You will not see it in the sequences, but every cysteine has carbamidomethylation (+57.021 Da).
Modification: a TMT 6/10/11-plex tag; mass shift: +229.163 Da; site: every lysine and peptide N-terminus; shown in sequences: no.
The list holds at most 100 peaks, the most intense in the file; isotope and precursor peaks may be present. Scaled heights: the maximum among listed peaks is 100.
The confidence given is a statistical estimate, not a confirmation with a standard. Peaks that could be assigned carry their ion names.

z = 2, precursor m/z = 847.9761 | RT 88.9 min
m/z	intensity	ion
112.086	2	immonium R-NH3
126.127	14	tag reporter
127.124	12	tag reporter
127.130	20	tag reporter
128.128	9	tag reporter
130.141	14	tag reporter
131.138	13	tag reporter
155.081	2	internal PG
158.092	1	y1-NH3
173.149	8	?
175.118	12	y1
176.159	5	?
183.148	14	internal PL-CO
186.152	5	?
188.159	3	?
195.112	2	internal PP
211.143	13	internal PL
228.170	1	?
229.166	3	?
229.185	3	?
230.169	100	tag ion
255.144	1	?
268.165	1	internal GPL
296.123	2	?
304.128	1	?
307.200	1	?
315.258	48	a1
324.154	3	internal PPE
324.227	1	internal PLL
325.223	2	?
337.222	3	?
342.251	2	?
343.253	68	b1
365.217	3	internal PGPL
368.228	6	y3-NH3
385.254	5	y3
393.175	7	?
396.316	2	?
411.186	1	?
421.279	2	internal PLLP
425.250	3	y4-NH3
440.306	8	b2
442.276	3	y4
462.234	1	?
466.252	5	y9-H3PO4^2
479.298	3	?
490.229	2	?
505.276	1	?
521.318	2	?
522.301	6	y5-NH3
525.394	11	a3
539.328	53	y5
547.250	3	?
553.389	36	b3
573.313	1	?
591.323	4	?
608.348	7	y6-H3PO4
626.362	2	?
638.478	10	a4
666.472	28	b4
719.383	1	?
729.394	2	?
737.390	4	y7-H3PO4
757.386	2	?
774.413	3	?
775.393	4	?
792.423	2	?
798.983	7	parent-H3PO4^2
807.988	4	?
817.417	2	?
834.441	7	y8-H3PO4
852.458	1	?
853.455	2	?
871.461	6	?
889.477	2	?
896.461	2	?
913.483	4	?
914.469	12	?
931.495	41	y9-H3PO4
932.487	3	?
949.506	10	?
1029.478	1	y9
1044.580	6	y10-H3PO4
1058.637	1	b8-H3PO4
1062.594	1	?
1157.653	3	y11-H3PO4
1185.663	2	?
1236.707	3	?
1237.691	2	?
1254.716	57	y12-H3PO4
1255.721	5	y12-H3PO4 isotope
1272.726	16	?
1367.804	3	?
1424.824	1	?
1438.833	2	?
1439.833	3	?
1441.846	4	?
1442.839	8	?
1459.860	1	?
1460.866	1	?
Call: LPLLPPES[Phospho]PGPLR, probability 99%
Modified residues: phosphorylation on S8; Elemental formula: C73[13C]4H129N17[15N]O22P; Monoisotopic mass: 1693.9371 Da; Explained intensity: 78%; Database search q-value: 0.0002; Source protein: Protein scribble homolog (SCRIB, Q14160); Location: 846-858; Taxon: Homo sapiens; Neutral mass: 1693.938 Da

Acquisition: The sample material stems from Homo sapiens. Peptides were produced with trypsin as the protease. The mass spectrometer used for acquisition was Q Exactive.